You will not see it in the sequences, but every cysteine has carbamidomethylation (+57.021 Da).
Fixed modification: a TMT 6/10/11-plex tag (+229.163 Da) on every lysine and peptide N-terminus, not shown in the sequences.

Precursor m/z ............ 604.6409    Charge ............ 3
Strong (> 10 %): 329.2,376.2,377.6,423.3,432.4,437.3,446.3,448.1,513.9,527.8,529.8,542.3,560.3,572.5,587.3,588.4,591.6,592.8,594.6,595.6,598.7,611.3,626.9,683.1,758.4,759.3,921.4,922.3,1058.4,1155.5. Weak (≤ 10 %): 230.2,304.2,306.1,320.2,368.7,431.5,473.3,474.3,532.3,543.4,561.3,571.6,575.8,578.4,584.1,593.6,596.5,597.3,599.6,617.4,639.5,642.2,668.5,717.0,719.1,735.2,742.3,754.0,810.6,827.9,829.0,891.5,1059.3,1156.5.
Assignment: VSGSPPHYFYWSR
Chance of being right: 0.99
Mods: only the fixed ones
Chemical formula: C84[13C]4H119N20[15N]O21
Calculated mass: 1810.8994 Da
Precursor mass error: +0.8 ppm
Bond coverage: 9 of 12
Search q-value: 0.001
Protein match: Basement membrane-specific heparan sulfate proteoglycan core protein (HSPG2, P98160)
Organism: Homo sapiens
Observed mass: 1810.901 Da
Order taken from the database: S2-G3, W11-R13
Explained peaks: 306.1 [y(4) 2+]; 329.2 [b(1)]; 368.7 [b(6)-H2O 2+]; 377.6 [b(6) 2+]; 437.3 [b(7)-H2O 2+]; 446.3 [b(7) 2+]; 448.1 [y(3)]; 473.3 [b(3)]; 527.8 [b(8) 2+]; 529.8 [y(7) 2+]; 532.3 [a(4)]; 542.3 [b(4)-H2O]; 543.4 [b(4)-H2O isotope]; 560.3 [b(4)]; 561.3 [b(4) isotope]; 578.4 [y(8) 2+]; 598.7 [precursor-H2O 3+]; 611.3 [y(4)]; 626.9 [y(9) 2+]; 683.1 [b(10) 2+]; 742.3 [y(12) 2+]; 758.4 [y(5)]; 759.3 [y(5) isotope]; 891.5 [b(7)]; 921.4 [y(6)]; 922.3 [y(6) isotope]; 1058.4 [y(7)]; 1059.3 [y(7) isotope]; 1155.5 [y(8)]; 1156.5 [y(8) isotope]

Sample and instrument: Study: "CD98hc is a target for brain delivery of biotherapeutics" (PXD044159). Species: Homo sapiens. Protease used: trypsin. Fragment spectra were generated by CID and measured on Orbitrap Fusion. Low-resolution MS/MS; allow 0.5 m/z on fragment masses.